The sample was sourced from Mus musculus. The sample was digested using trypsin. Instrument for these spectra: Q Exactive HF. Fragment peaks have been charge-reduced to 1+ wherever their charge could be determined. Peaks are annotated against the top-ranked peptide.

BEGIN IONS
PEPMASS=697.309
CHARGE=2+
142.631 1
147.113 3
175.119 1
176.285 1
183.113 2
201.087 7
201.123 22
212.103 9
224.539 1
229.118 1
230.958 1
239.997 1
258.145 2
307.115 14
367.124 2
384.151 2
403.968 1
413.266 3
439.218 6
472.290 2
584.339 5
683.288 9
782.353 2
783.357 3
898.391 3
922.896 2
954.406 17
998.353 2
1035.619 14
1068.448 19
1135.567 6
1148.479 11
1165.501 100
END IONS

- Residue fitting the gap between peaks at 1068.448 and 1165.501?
  Difference 97.053, in line with proline (P) (residue mass 97.053).

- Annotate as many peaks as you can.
  147.113 y(1), 439.218 y(3), 683.288 y(5), 782.353 y(6), 954.406 y(8), 1068.448 y(9), 1165.501 y(10), 229.118 b(2), 258.145 y(2)-H2O, 1148.479 y(10)-NH3, 201.123 a(2), 212.103 int. PN, 384.151 int. PNGD

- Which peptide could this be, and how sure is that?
  * DLPNGDVDEYEK, very high, 99%

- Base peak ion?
  The identity of the m/z 1165.501 peak is y(10): the last 10 residues (PNGDVDEYEK), charge 1+.

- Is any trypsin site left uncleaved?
  It has none.